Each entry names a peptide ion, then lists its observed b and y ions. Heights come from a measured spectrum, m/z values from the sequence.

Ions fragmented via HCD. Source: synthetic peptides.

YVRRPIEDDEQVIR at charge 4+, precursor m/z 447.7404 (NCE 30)
701.341 (15) (b11++), 644.373 (1) (y5+), 637.312 (32) (b10++), 575.341 (4) (b4+), 572.791 (100) (b9++), 515.277 (23) (b8++), 467.897 (7) (b11+++), 457.764 (6) (b7++), 419.240 (1) (b3+), 393.243 (2) (b6++)
387.271 (37) (y3+), 288.203 (66) (y2+), 263.139 (1) (b2+), 258.169 (1) (y4++), 194.139 (1) (y3++), 175.119 (25) (y1+), 144.605 (1) (y2++)

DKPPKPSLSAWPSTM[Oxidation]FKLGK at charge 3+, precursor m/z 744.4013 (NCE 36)
1210.629 (4) (y10+), 1207.647 (17) (b11+), 1024.550 (66) (y9+), 1021.568 (38) (b10+), 994.537 (13) (y18++), 950.531 (8) (b9+), 927.497 (20) (y8+), 863.499 (18) (b8+), 840.465 (13) (y7+), 833.437 (8) (y15++)
739.417 (22) (y6+), 663.382 (4) (b6+), 605.818 (6) (y10++), 604.327 (5) (b11++), 592.382 (20) (y5+), 566.330 (6) (b5+), 512.778 (100) (y9++), 475.769 (3) (b9++), 464.252 (9) (y8++), 445.313 (17) (y4+)
438.235 (9) (b4+), 420.736 (8) (y7++), 341.182 (10) (b3+), 317.218 (24) (y3+), 244.129 (40) (b2+), 204.134 (31) (y2+), 147.113 (64) (y1+)

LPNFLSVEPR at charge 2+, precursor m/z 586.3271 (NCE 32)
1058.563 (16) (y9+), 961.510 (72) (y8+), 900.483 (2) (b8+), 847.467 (58) (y7+), 700.399 (76) (y6+), 672.372 (2) (b6+), 587.315 (100) (y5+), 585.340 (4) (b5+), 529.785 (78) (y9++), 500.283 (20) (y4+)
472.255 (25) (b4+), 401.214 (12) (y3+), 325.187 (10) (b3+), 272.172 (68) (y2+), 211.144 (14) (b2+), 175.119 (4) (y1+)

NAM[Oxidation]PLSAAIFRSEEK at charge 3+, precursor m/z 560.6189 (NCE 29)
1250.674 (1) (y11+), 1137.590 (7) (y10+), 1050.558 (3) (y9+), 979.521 (4) (y8+), 908.484 (3) (y7+), 795.400 (3) (y6+), 783.403 (1) (y14++), 767.372 (1) (b14++), 747.885 (18) (y13++), 702.851 (1) (b13++)
674.367 (100) (y12++), 648.331 (1) (y5+), 638.329 (1) (b12++), 625.841 (6) (y11++), 569.299 (11) (y10++), 543.260 (1) (b5+), 525.783 (1) (y9++), 492.230 (1) (y4+), 490.264 (1) (y8++), 454.745 (1) (y7++)
333.123 (12) (b3+), 276.155 (4) (y2+), 186.087 (7) (b2+), 147.113 (3) (y1+)

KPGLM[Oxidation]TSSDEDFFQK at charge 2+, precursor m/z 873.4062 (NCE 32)
1471.641 (26) (b13+), 1324.573 (52) (b12+), 1177.504 (100) (b11+), 1102.469 (12) (y9+), 1015.437 (11) (y8+), 933.435 (37) (b9+), 813.378 (33) (y6+), 809.359 (92) (y14++), 800.353 (10) (b14++), 589.256 (37) (b11++)
569.308 (84) (y4+), 422.240 (71) (y3+), 396.261 (15) (b4+), 275.171 (79) (y2+), 226.155 (60) (b2+), 147.113 (83) (y1+)

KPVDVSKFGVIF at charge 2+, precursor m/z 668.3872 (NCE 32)
1207.672 (66) (y11+), 1170.688 (6) (b11+), 1110.619 (38) (y10+), 1057.604 (89) (b10+), 1011.551 (59) (y9+), 958.536 (27) (b9+), 901.514 (41) (b8+), 896.524 (29) (y8+), 797.456 (39) (y7+), 754.446 (40) (b7+)
710.424 (18) (y6+), 626.351 (59) (b6+), 604.340 (46) (y11++), 585.848 (60) (b11++), 582.329 (7) (y5+), 539.319 (66) (b5+), 529.306 (80) (b10++), 479.771 (24) (b9++), 451.261 (29) (b8++), 440.250 (41) (b4+)
377.727 (4) (b7++), 325.223 (42) (b3+), 279.170 (100) (y2+), 226.155 (54) (b2+), 166.086 (61) (y1+)

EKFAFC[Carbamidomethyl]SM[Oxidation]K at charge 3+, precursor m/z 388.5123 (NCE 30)
759.316 (2) (y6+), 688.279 (11) (y5+), 623.319 (2) (b5+), 541.211 (97) (y4+), 517.744 (2) (y8++), 476.250 (18) (b4+), 405.213 (16) (b3+), 381.180 (100) (y3+), 344.643 (6) (y5++), 294.148 (29) (y2+)
271.109 (15) (y4++), 258.145 (15) (b2+), 147.113 (33) (y1+)

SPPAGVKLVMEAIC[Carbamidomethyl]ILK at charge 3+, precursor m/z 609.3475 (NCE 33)
1473.853 (1) (y13+), 1416.832 (1) (y12+), 1317.763 (10) (y11+), 1189.668 (17) (y10+), 1180.639 (1) (b12+), 1076.584 (20) (y9+), 980.560 (1) (b10+), 977.516 (32) (y8+), 870.002 (1) (y16++), 849.519 (3) (b9+)
846.475 (22) (y7+), 821.475 (100) (y15++), 772.949 (12) (y14++), 750.451 (4) (b8+), 737.430 (6) (y13++), 717.433 (18) (y6+), 708.919 (1) (y12++), 659.385 (7) (y11++), 646.396 (10) (y5+), 590.823 (1) (b12++)
533.312 (18) (y4+), 509.272 (4) (b6+), 489.262 (1) (y8++), 425.263 (1) (b9++), 410.203 (1) (b5+), 375.729 (1) (b8++), 373.281 (5) (y3+), 353.182 (3) (b4+), 323.701 (1) (y5++), 282.145 (5) (b3+)
260.197 (13) (y2+), 185.092 (42) (b2+), 147.113 (9) (y1+)

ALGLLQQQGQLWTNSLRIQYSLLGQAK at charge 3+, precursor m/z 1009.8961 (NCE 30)
1422.280 (7) (y25++), 1337.227 (38) (y23++), 1280.685 (55) (y22++), 1216.656 (55) (y21++), 1200.145 (8) (b21++), 1152.627 (66) (y20++), 1088.597 (91) (y19++), 1060.087 (16) (y18++), 1007.552 (10) (y9+), 996.057 (30) (y17++)
939.515 (47) (y16++), 879.493 (8) (y8+), 852.494 (7) (b8+), 846.476 (37) (y15++), 795.952 (10) (y14++), 738.930 (10) (y13++), 716.430 (11) (y7+), 638.872 (8) (y11++), 629.398 (4) (y6+), 596.377 (17) (b6+)
516.314 (18) (y5+), 468.318 (20) (b5+), 403.230 (41) (y4+), 355.234 (82) (b4+), 346.208 (4) (y3+), 242.150 (100) (b3+), 218.150 (17) (y2+), 185.128 (21) (b2+), 147.113 (12) (y1+)

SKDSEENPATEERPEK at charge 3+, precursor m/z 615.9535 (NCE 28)
1056.532 (7) (y9+), 959.479 (4) (y8+), 958.411 (5) (b9+), 888.442 (40) (y7+), 850.374 (10) (b15++), 815.863 (100) (y14++), 790.321 (24) (b7+), 787.394 (10) (y6+), 758.350 (28) (y13++), 737.326 (3) (b13++)
714.834 (7) (y12++), 658.352 (8) (y5+), 650.312 (8) (y11++), 585.791 (4) (y10++), 547.236 (4) (b5+), 528.770 (18) (y9++), 444.725 (7) (y7++), 444.191 (4) (b8++), 395.664 (6) (b7++), 373.208 (3) (y3+)
331.161 (9) (b3+), 329.680 (3) (y5++), 276.155 (2) (y2+), 265.158 (4) (y4++), 216.134 (27) (b2+), 187.108 (9) (y3++), 147.113 (4) (y1+)